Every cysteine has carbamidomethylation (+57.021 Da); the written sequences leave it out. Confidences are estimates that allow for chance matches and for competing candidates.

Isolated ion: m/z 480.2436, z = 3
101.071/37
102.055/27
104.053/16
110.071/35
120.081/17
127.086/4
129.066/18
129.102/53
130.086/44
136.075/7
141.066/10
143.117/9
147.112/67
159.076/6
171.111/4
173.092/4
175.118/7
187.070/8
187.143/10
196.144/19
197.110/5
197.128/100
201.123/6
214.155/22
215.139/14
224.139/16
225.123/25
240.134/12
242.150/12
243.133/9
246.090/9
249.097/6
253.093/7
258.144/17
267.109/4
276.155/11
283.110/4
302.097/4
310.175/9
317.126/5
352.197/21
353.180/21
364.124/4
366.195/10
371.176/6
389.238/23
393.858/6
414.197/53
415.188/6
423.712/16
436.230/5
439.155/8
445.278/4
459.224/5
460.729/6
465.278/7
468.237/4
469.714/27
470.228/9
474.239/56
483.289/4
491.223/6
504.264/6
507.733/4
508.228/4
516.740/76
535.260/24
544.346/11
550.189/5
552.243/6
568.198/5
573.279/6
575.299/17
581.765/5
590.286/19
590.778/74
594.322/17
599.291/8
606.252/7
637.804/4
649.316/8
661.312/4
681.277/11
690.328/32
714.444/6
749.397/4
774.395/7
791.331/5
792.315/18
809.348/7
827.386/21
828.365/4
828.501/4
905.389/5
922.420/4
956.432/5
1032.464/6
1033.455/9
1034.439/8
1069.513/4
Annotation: a1 (101.071) | immonium E (102.055) | immonium H (110.071) | y1-H2O (129.102) | y1-NH3 (130.086) | y1 (147.112) | DA-CO internal (159.076) | DA internal (187.070) | a2 (214.155) | LE-CO internal (215.139) | b2-H2O (224.139) | b2-NH3 (225.123) | b2 (242.150) | LE internal (243.133) | EH-H2O internal (249.097) | HD internal (253.093) | y2-H2O (258.144) | EH internal (267.109) | y2 (276.155) | DAD internal (302.097) | b3-H2O (352.197) | b3-NH3 (353.180) | b6-H2O 2+ (366.195) | y3 (389.238) | y7 2+ (414.197) | b7-H2O 2+ (423.712) | HDAD internal (439.155) | b8-H2O 2+ (459.224) | b4-H2O (465.278) | y8-H2O 2+ (469.714) | p-H2O 3+ (474.239) | b4 (483.289) | y4 (504.264) | b9-H2O 2+ (516.740) | y9 2+ (535.260) | b10-H2O 2+ (573.279) | y5 (575.299) | y10-H2O 2+ (590.286) | y10-NH3 2+ (590.778) | b5-H2O (594.322) | y10 2+ (599.291) | b11-H2O 2+ (637.804) | y6 (690.328) | b6 (749.397) | y7 (827.386) | y8 (956.432) | b9-H2O (1032.464) | b9-NH3 (1033.455) | y9 (1069.513)
Assignment: QLQLEHDADLEK [0.99]
Mods: none | Chemical formula: C61H99N17O23 | Mass error: -0.7 ppm | Share of listed intensity explained: 68% | Bonds covered: 10 of 11 | Measured neutral mass: 1437.709 Da | Order taken from the database: Q1-L2

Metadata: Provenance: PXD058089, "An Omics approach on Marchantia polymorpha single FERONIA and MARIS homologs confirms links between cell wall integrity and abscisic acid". Material from Marchantia polymorpha was analysed. Sample details: run type: fraction series; material: thallus with rhizoids; pooled conditions: Tak-1, Tak-2, Mpfer-1, Mpmri-1; extract: strong cation exchange fractionation; fraction: SCX fraction 6. Enzyme: trypsin. MS2 spectra: HCD, acquired on Q Exactive Plus.